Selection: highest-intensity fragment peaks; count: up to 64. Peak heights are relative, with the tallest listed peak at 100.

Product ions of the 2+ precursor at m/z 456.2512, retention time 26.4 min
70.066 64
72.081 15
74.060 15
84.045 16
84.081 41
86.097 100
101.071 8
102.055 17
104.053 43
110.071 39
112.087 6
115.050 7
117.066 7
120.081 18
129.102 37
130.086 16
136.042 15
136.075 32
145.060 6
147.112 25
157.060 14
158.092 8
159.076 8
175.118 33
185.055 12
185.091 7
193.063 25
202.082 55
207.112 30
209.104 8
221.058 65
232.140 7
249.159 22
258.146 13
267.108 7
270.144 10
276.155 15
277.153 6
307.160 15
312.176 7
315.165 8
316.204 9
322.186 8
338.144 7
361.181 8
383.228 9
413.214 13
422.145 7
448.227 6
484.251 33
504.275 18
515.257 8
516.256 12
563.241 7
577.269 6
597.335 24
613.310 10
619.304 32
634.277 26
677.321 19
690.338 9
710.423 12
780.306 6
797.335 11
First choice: SNLIAHEK, firm, 99%
PTMs: none
Precursor error: +0.7 ppm
Explained intensity: 41%
Cleavages seen: 6 of 7
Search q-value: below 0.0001
Species: Mus musculus
Neutral mass: 910.488 Da
Order not fixed by the main ion series: S1-N2
Identified fragments: 84.045: immonium E-H2O; 84.081: immonium K-NH3; 86.097: immonium L/I; 102.055: immonium E; 110.071: immonium H; 129.102: y1-H2O; 130.086: y1-NH3; 147.112: y1; 185.055: b2-NH3; 202.082: b2; 258.146: y2-H2O; 276.155: y2; 315.165: b3; 322.186: internal-IAH; 338.144: internal-AHE; 413.214: y3; 484.251: y4; 597.335: y5; 710.423: y6

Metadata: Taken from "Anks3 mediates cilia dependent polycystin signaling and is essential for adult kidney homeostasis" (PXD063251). The biological material was derived from Mus musculus. Digestion enzyme: trypsin. Instrument = Q Exactive Plus.